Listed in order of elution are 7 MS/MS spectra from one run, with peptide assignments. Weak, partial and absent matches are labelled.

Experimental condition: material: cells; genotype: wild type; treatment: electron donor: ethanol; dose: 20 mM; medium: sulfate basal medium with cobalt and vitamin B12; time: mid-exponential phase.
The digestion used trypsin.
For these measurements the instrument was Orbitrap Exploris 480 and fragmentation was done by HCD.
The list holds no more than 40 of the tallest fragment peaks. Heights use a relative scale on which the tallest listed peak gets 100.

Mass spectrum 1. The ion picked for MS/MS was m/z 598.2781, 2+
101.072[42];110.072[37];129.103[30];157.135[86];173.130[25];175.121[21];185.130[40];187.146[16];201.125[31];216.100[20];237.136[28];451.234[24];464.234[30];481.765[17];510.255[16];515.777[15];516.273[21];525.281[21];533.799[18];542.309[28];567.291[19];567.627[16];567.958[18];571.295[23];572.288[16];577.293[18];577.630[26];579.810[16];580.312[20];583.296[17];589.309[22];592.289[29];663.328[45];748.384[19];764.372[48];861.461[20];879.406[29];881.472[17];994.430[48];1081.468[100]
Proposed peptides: {"ISDDTAQSMAR as its M+1 isotope": "99%"}
Molecular formula: C46H79N15O20S
Order not shown by the fragments: S8-A10
Ions assigned: imm Q 101.072, a2+ 173.130, y1+ 175.121, b2+ 201.125, y4+ 464.234, y5+ 592.289, y6+ 663.328, y7+ 764.372, y8+ 879.406, y9+ 994.430, y10+ 1081.468

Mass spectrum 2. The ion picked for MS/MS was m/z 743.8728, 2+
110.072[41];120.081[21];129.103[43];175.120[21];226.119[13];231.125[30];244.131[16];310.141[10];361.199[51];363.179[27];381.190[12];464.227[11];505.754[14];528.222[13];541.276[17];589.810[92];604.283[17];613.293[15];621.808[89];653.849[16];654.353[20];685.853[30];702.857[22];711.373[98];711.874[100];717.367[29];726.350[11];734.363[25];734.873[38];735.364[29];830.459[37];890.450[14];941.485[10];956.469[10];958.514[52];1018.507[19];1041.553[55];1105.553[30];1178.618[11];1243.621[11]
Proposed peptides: {"DKHM[+15.9949]QLLNEWR as its M+1 isotope": "99%"}
Molecular formula: C64H100N20O19S
Order not shown by the fragments: N8-E9
Ions assigned: imm H 110.072, y1+ 175.120, b2-H2O+ 226.119, b2+ 244.131, y2+ 361.199, b3-H2O+ 363.179, b3+ 381.190, b4-CH4SO+ 464.227, b4+ 528.222, y9-CH4SO++ 589.810, y4+ 604.283, y9-NH3++ 613.293, y9++ 621.808, y10++ 685.853, parent-CH4SO++ 711.373, parent-CH4SO++ isotope 711.874, y5+ 717.367, parent-H2O++ 734.363, y6+ 830.459, y7-NH3+ 941.485, y7+ 958.514, y8-CH4SO+ 1041.553, y8+ 1105.553, y9-CH4SO+ 1178.618

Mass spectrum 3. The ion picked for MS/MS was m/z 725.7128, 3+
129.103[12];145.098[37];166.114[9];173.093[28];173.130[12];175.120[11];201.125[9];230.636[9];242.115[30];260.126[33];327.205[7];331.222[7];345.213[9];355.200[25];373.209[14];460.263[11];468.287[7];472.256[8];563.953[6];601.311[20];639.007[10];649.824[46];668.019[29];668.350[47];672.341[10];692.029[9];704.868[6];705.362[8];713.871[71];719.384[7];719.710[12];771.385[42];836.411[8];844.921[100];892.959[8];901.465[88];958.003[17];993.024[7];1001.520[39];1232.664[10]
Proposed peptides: {"TASILFDKPEETVAPDERR as its M+1 isotope": "99%"}
Molecular formula: C94H152N26O33
Order not shown by the fragments: T1-A2, P9-E11, T12-A14, P15-D16
Ions assigned: a2+ 145.098, y2++ 166.114, b2+ 173.093, internal-SI-CO 173.130, y1+ 175.120, internal-SI 201.125, y3++ 230.636, b3-H2O+ 242.115, b3+ 260.126, y2+ 331.222, a4+ 345.213, b4-H2O+ 355.200, b4+ 373.209, y3+ 460.263, b5-H2O+ 468.287, y8++ 472.256, y16+++ 639.007, y11++ 649.824, y17+++ 668.019, y17+++ isotope 668.350, y5+ 672.341, y12-H2O++ 704.868, y12-NH3++ 705.362, y12++ 713.871, y13++ 771.385, y14-NH3++ 836.411, y14++ 844.921, y15++ 901.465, y16++ 958.003, y17++ 1001.520

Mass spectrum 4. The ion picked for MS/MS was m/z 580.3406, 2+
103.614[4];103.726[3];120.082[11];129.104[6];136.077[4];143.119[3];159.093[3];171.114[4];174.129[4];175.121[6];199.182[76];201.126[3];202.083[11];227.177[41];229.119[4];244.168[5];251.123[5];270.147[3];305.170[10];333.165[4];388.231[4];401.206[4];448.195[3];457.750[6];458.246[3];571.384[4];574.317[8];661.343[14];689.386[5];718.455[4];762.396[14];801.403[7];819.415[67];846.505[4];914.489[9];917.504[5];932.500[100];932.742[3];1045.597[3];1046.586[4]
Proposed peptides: {"LILGTSWNVR as its M+1 isotope": "99%"}
Molecular formula: C53H87N15O14
Order not shown by the fragments: N8-V9
Ions assigned: internal-LG-CO 143.119, imm W 159.093, internal-LG 171.114, y1+ 175.121, a2+ 199.182, b2+ 227.177, y3+ 388.231, y7-H2O++ 401.206, y8-H2O++ 457.750, y8-NH3++ 458.246, y4+ 574.317, y5+ 661.343, y6+ 762.396, y7-H2O+ 801.403, y7+ 819.415, y8-H2O+ 914.489, y8+ 932.500, y9+ 1045.597

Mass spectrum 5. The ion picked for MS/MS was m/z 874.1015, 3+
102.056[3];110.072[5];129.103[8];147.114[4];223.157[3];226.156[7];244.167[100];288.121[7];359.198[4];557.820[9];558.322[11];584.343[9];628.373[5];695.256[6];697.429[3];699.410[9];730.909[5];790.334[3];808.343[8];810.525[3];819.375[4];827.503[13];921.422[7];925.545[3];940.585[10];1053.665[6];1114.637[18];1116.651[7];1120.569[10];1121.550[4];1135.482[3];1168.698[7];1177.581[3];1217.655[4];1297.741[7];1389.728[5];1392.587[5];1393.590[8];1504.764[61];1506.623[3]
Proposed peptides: {"HIEEYFSGGDAGEIPSVLKWGAEK as its M+1 isotope": "90%"}
Molecular formula: C119H175N29O38
Order not shown by the fragments: H1-E3, E4-F6, S7-D10, A11-E13, P15-E23
Ions assigned: imm E 102.056, imm H 110.072, y1-H2O+ 129.103, y1+ 147.114, a2+ 223.157, y10++ 557.820, y10++ isotope 558.322, b6+ 819.375, y10+ 1114.637, y21++ 1120.569, b10+ 1135.482, b13+ 1392.587, b13+ isotope 1393.590

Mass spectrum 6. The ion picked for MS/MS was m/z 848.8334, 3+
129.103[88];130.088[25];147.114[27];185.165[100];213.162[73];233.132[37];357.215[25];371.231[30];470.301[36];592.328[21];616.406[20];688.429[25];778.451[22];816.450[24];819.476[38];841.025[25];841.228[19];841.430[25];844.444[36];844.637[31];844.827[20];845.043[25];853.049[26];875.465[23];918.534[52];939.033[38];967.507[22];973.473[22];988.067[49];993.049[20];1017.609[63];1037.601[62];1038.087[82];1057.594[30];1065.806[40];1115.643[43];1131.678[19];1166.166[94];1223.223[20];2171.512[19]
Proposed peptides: {"VLTGVVVSDKADKTIVVMVETLVK as its M+1 isotope": "90%"}
Molecular formula: C114H203N27O35S
Order not shown by the fragments: V1-L2, V7-I15, V19-V23
Ions assigned: y1-H2O+ 129.103, y1-NH3+ 130.088, y1+ 147.114, a2+ 185.165, b2+ 213.162, internal-TGVV 357.215, b4+ 371.231, b5+ 470.301, y6+ 688.429, y7+ 819.476, y8+ 918.534, y18++ 988.067, y9+ 1017.609, y19++ 1037.601, y21++ 1115.643, y22++ 1166.166

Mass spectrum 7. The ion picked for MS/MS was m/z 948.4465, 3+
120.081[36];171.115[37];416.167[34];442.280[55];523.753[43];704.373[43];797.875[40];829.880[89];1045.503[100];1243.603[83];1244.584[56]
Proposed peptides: {"GLADSEFFGFLP[+15.9949]GNMPTPEDFDAPVR as its M+1 isotope": "35%", "GLADSEFFGFLPGNM[+15.9949]PTPEDFDAPVR as its M+1 isotope": "20%"}
Ions assigned under the best match: imm F 120.081, b2+ 171.115, y4+ 442.280, y6+ 704.373, y15++ 829.880, y9+ 1045.503, y11+ 1243.603